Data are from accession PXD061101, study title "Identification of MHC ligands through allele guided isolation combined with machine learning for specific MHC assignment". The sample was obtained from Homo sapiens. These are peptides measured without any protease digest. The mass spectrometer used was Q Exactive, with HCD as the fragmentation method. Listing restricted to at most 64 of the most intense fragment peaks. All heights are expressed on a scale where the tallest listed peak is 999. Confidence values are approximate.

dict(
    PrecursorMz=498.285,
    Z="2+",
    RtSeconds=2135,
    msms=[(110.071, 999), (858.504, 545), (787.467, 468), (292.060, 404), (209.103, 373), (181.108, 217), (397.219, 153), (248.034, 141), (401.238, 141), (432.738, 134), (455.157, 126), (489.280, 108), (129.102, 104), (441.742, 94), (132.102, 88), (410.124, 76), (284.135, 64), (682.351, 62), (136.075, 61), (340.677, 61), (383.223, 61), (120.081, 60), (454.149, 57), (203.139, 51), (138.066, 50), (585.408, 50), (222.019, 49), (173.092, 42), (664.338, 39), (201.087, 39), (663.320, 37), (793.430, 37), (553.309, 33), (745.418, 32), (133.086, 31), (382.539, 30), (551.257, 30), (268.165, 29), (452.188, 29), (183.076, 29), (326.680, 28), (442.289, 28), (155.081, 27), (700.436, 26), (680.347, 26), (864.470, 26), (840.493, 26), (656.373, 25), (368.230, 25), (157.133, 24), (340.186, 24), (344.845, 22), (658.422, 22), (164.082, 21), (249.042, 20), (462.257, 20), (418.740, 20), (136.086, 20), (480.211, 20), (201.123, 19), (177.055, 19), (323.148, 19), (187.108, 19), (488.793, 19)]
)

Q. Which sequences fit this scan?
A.
1) HASDRIIAL (confident)

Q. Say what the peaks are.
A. 132.102 y1, 203.139 y2, 585.408 y5, 700.436 y6, 787.467 y7, 858.504 y8, 209.103 b2, 284.135 b5++, 680.347 b6, 340.677 b6++, 793.430 b7, 397.219 b7++, 864.470 b8, 432.738 b8++, 840.493 y8-H2O, 663.320 b6-NH3, 181.108 a2, 489.280 precursor-H2O++, 110.071 H immonium

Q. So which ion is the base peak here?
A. m/z 110.071 is due to H immonium, that is, the immonium ion of histidine.